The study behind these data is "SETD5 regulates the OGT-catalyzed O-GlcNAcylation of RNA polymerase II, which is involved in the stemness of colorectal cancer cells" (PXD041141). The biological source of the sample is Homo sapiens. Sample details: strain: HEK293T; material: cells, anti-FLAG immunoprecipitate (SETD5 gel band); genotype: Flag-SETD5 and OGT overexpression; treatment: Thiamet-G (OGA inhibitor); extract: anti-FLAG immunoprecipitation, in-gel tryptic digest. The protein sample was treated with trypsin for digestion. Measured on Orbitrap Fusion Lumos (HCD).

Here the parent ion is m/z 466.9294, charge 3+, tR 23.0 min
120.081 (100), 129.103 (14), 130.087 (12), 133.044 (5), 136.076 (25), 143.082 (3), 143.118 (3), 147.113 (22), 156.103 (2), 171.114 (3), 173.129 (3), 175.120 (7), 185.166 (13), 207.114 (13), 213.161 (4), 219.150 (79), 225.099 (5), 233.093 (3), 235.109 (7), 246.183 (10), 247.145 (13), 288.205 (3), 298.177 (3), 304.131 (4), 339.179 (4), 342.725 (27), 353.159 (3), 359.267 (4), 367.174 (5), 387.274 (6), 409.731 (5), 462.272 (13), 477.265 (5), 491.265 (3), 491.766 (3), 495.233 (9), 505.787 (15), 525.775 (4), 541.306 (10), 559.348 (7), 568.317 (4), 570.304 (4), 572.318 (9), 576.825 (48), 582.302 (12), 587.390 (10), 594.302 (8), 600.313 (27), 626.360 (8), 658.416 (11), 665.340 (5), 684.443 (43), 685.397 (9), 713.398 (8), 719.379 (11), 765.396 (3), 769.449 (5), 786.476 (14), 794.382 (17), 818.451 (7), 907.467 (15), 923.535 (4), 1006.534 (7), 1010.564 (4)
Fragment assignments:
120.081 → Imm-F
129.103 → y1-H2O
130.087 → y1-NH3
143.082 → internal AA
143.118 → internal VA-CO
147.113 → y1
171.114 → internal VA
185.166 → internal LV-CO
213.161 → internal LV
219.150 → a2
225.099 → internal SH
246.183 → y2
247.145 → b2
353.159 → internal SHQ
359.267 → y3
367.174 → internal AASH
462.272 → y8^2+
505.787 → y9^2+
541.306 → y10^2+
559.348 → y5
568.317 → y11-NH3^2+
576.825 → y11^2+
626.360 → y12^2+
658.416 → y6
769.449 → y7-NH3
786.476 → y7
923.535 → y8
1010.564 → y9
Putative peptide: FVAASHQVAELVK [99%]
Mods: none | Chemical formula: C64H103N17O18 | Backbone bonds with an ion: 11 of 12 | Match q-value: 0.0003 | Observed mass: 1397.766 Da | Order not fixed by the main ion series: A9-E10